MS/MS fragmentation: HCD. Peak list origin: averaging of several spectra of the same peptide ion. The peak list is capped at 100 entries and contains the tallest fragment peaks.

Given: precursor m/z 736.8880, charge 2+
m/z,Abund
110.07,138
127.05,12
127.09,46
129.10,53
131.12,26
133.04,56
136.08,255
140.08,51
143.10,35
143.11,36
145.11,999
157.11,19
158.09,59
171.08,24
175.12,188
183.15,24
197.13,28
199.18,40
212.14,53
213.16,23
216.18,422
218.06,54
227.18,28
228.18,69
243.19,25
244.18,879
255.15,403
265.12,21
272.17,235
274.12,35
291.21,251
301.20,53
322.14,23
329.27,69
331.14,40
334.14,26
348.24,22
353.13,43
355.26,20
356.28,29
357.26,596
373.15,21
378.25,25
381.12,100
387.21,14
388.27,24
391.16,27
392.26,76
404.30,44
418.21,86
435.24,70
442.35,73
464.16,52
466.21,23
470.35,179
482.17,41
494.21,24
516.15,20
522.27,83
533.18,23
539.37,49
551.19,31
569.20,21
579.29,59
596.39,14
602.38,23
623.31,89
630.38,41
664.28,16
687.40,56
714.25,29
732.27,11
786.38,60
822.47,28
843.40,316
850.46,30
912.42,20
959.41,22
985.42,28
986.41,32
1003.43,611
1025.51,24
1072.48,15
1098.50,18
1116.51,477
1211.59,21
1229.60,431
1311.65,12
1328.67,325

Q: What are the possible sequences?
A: [iTRAQ4plex]-VIIC[Carbamidomethyl]GYTSYPR [99%]

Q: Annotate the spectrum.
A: 133.04 (imm C(cam)); 136.08 (imm Y); 145.11 (tag ion); 157.11 (y1-H2O); 158.09 (y1-NH3); 175.12 (y1); 199.18 (int(II-CO)); 216.18 (a1); 218.06 (int(C[Carbamidomethyl]G)); 227.18 (int(II)); 244.18 (b1); 255.15 (y2-NH3); 265.12 (int(YT)); 272.17 (y2); 274.12 (int(IC[Carbamidomethyl])); 322.14 (int(GYT)); 329.27 (a2); 331.14 (int(IC[Carbamidomethyl]G)); 357.26 (b2); 381.12 (int(C[Carbamidomethyl]GY)); 387.21 (int(IIC[Carbamidomethyl])); 418.21 (y3-NH3); 435.24 (y3); 442.35 (a3); 470.35 (b3); 482.17 (int(C[Carbamidomethyl]GYT)); 494.21 (int(IC[Carbamidomethyl]GY)); 522.27 (y4); 602.38 (a4); 623.31 (y5); 630.38 (b4); 687.40 (b5); 786.38 (y6); 822.47 (a6); 843.40 (y7); 850.46 (b6); 985.42 (y8-H2O); 986.41 (y8-NH3); 1003.43 (y8); 1098.50 (y9-H2O); 1116.51 (y9); 1211.59 (y10-H2O); 1229.60 (y10)

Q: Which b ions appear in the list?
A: b1, b2, b3, b4, b5 and b6.